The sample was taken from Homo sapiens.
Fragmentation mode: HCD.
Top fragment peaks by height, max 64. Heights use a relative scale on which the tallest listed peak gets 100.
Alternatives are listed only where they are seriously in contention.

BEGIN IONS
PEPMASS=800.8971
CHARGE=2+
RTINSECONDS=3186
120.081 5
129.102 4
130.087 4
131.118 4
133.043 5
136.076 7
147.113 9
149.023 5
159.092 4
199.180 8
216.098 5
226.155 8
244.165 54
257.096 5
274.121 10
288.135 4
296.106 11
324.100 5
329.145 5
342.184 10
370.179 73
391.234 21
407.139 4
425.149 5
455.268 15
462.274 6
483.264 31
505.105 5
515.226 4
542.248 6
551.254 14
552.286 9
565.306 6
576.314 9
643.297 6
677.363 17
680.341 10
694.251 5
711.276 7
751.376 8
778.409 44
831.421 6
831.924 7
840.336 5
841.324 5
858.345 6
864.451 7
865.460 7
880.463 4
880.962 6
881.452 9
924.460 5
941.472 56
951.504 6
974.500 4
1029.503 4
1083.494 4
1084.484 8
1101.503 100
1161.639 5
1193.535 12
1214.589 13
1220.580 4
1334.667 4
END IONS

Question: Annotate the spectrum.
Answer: 147.113: y_1 +K; 244.165: y_2 +P; 391.234: y_3 +F; 462.274: y_4 +A; 576.314: y_5 +N; 677.363: y_6 +T; 778.409: y_7 +T; 941.472: y_8 +Y; 1101.503: y_9 +C(cam); 551.254: y_9 2+; 1214.589: y_10 +I; 274.121: b_2 +C(cam)L; 129.102: y_1-H2O; 130.087: y_1-NH3; 226.155: y_2-H2O; 1083.494: y_9-H2O; 1084.484: y_9-NH3; 542.248: y_9-H2O 2+; 1193.535: b_10-NH3; 133.043: a_1; 216.098: internal TN; 296.106: internal C(cam)Y-CO; 324.100: internal C(cam)Y; 407.139: internal C(cam)YT-H2O; 425.149: internal C(cam)YT; 120.081: Imm-F; 136.076: Imm-Y

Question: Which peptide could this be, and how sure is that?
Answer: C(cam)LLIC(cam)YTTNAFPK [high]

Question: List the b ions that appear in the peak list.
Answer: b2.

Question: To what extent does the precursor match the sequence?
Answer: Calculated m/z 800.8967 implies an error of +0.5 ppm.